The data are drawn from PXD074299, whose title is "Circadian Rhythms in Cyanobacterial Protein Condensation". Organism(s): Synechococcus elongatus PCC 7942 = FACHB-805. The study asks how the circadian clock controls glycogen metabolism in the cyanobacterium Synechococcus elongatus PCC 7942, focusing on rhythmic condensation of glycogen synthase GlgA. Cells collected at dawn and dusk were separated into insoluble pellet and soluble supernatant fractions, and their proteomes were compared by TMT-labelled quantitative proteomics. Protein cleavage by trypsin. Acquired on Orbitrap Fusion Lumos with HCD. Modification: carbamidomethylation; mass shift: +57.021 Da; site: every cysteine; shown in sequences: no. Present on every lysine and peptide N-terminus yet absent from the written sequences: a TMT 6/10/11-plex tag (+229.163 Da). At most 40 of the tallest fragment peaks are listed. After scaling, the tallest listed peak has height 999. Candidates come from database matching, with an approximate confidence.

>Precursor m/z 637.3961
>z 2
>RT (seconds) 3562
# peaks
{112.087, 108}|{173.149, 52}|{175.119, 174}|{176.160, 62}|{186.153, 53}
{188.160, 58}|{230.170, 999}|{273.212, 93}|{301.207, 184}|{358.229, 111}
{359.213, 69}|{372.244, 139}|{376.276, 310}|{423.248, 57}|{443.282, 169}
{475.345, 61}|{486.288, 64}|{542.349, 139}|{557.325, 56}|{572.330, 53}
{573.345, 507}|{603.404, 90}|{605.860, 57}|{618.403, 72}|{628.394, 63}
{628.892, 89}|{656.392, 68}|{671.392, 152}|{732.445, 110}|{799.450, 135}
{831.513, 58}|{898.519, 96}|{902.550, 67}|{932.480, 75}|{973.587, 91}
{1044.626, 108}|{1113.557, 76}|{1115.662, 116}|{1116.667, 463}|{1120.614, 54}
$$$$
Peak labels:
230.170	tag ion
273.212	a1+
301.207	b1+
372.244	b2+
376.276	y1+
443.282	b3+
475.345	y2+
542.349	b4+
603.404	y3+
628.394	p-H2O++
628.892	p-H2O++ M+1
671.392	b5+
732.445	y4+
799.450	b6+
831.513	y5+
898.519	b7+
902.550	y6+
973.587	y7+
First choice: AAAVEQVK
Confidence in the match: 99%
Not ruled out: none close
Mods: only the fixed ones
Molecular formula: C51[13C]8H102N12[15N]2O16
Calculated monoisotopic mass: 1272.7807 Da
Cleavages seen: 7 of 7
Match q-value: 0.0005
Measured neutral mass: 1272.778 Da
Residues the ladder does not order: none